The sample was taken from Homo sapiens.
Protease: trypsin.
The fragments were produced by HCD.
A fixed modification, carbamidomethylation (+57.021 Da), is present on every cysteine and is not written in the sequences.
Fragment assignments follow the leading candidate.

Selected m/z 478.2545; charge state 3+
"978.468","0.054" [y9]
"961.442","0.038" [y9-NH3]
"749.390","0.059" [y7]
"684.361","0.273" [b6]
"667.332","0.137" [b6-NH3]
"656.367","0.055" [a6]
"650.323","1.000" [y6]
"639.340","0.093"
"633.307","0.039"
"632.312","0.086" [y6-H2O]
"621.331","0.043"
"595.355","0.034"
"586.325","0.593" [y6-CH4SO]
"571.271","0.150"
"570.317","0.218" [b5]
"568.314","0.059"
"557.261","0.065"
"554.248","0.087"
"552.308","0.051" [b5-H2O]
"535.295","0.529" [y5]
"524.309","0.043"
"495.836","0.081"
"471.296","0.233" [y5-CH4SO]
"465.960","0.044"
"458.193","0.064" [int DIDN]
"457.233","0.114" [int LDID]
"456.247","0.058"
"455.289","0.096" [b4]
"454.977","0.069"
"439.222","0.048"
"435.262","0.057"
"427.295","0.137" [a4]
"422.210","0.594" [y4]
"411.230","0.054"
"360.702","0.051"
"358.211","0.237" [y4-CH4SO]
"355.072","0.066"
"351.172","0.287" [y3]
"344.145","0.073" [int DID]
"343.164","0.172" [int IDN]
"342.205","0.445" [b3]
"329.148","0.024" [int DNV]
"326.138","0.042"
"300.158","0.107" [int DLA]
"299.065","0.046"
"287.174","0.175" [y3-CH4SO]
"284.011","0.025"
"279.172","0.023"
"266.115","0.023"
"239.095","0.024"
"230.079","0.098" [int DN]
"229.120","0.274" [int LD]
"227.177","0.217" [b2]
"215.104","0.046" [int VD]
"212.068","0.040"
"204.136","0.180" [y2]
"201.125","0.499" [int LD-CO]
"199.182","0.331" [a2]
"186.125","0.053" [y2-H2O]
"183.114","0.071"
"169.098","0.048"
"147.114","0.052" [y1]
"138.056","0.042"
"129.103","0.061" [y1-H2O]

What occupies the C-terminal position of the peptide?
K, that is, lysine.

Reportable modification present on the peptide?
Yes, specifically oxidation on M11.

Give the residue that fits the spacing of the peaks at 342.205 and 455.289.
A residue mass of 113.084, that of leucine or isoleucine (L/I), matches the observed gap of 113.084.

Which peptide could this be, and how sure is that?
ILDIDNVDLAM[Oxidation]GK, firm, 99%

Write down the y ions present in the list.
y1, y2, y3, y4, y5, y6, y7 and y9.

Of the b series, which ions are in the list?
b2, b3, b4, b5 and b6.